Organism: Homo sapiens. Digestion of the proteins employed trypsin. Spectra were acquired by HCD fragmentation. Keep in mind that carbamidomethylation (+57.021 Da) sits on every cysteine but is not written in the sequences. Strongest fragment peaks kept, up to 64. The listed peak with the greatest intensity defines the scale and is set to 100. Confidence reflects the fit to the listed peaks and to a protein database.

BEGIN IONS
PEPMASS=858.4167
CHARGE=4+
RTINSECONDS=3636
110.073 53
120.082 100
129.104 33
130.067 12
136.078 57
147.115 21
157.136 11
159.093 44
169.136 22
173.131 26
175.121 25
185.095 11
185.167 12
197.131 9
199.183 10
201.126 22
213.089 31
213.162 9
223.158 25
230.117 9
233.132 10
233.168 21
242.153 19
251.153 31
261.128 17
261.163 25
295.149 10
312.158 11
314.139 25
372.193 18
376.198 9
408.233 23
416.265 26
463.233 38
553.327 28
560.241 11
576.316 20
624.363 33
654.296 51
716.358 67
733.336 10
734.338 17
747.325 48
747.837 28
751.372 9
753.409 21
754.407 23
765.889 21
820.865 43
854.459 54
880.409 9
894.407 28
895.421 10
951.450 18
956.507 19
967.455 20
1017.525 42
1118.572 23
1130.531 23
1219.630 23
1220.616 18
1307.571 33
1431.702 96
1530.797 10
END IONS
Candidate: HLLEQHGDDFDWFFLVPDTTYTEAHGLAR, 0.99
Formula: C158H220N40O47
Cleavages seen: 16 of 28
Source protein: Chondroitin sulfate synthase 2 (CHPF, Q8IZ52)
Fragment matches:
110.073: H immonium
120.082: F immonium
136.078: Y immonium
159.093: W immonium
169.136: internal-VP-CO
175.121: y1
185.095: internal-PD-CO
185.167: internal-LV-CO
197.131: internal-VP
213.089: internal-PD
213.162: internal-LV
223.158: a2
233.168: internal-FL-CO
242.153: internal-GLA
251.153: b2
261.163: internal-FL
295.149: internal-FF
312.158: internal-VPD
314.139: internal-PDT
408.233: internal-FFL
416.265: y4
553.327: y5
624.363: y6
654.296: b11²⁺
716.358: y13²⁺
747.325: b12²⁺
753.409: y7
765.889: y14²⁺
820.865: b13²⁺
854.459: y8
894.407: b14²⁺
1017.525: y9
1118.572: y10
1219.630: y11
1307.571: b11
1431.702: y13